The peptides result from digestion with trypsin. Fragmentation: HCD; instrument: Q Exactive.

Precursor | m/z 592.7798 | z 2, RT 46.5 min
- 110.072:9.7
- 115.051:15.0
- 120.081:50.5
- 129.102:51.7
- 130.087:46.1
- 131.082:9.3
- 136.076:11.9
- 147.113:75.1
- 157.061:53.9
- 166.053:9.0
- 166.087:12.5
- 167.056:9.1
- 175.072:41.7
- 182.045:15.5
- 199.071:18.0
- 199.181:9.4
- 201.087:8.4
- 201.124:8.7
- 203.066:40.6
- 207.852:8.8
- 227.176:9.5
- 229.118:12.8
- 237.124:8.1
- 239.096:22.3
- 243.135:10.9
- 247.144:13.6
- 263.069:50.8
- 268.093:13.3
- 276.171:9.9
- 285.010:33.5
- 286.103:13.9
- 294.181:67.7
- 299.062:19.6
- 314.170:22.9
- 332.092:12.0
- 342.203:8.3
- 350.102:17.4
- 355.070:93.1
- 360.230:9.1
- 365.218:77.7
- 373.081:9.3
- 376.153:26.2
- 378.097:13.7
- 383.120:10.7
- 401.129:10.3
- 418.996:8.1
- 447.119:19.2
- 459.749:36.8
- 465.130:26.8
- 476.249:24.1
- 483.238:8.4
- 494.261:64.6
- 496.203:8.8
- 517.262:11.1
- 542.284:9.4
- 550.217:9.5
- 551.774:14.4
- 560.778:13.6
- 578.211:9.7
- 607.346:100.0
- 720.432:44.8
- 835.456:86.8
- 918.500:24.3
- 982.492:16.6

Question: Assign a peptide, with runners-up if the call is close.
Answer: SDM[+15.9949]DLLEAFK (99%)

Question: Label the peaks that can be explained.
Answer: [(607.346, "y5"), (835.456, "y7"), (365.218, "y3"), (147.113, "y1"), (294.181, "y2"), (494.261, "y4"), (129.102, "y1-H2O"), (263.069, "internal DM[+15.9949]"), (120.081, "imm(F)"), (130.087, "y1-NH3"), (720.432, "y6"), (175.072, "a2"), (203.066, "b2"), (465.130, "b4"), (376.153, "internal M[+15.9949]DL"), (476.249, "y4-H2O"), (314.170, "internal LEA"), (447.119, "b4-H2O"), (350.102, "b3"), (982.492, "y8"), (286.103, "b3-CH4SO"), (378.097, "internal DM[+15.9949]D"), (560.778, "precursor-CH4SO²⁺"), (229.118, "internal DL"), (332.092, "b3-H2O"), (243.135, "internal LE"), (401.129, "b4-CH4SO"), (276.171, "y2-H2O"), (578.211, "b5"), (227.176, "internal LL"), (550.217, "a5"), (199.181, "internal LL-CO"), (201.124, "internal DL-CO"), (483.238, "y8-NH3²⁺"), (201.087, "internal EA"), (342.203, "internal DLL")]

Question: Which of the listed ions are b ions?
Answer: b2, b3, b4 and b5.